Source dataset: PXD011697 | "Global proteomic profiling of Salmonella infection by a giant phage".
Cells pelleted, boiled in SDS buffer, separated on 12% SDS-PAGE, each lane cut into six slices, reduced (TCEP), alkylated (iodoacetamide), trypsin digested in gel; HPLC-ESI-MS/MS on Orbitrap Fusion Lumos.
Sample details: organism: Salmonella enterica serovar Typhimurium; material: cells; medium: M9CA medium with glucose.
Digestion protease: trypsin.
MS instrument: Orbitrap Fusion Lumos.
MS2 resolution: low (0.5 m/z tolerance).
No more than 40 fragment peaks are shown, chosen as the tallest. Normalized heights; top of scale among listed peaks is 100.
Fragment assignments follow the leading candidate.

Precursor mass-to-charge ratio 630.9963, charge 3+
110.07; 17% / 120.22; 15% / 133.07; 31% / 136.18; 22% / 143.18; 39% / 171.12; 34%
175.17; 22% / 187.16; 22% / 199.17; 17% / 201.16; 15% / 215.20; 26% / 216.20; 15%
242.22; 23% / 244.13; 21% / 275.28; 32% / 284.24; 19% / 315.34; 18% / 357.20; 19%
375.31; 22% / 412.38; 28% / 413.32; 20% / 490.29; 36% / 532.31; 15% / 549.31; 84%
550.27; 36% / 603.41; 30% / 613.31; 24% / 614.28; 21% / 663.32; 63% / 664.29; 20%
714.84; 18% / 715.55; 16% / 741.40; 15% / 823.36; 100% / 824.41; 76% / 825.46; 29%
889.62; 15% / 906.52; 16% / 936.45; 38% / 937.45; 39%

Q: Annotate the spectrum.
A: 175.17 -> y(1) +R, 549.31 -> y(4) +PNY, 275.28 -> y(4)(2+), 663.32 -> y(5) +N, 823.36 -> y(6) +C[Carbamidomethyl], 936.45 -> y(7) +L, 171.12 -> b(2) +AV, 284.24 -> b(3) +L, 741.40 -> b(7), 532.31 -> y(4)-NH3, 143.18 -> a(2), 412.38 -> y(6)(2+) or b(4), 136.18 -> imm. Y, 550.27 -> y(4) isotope, 664.29 -> y(5) isotope

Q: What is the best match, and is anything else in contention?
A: AVLQSEITLLC[Carbamidomethyl]NPNYR [high, 99%]

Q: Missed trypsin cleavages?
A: None present.

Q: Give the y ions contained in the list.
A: y1, y4, y5, y6 and y7.

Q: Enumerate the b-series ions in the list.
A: b2, b3 and b7.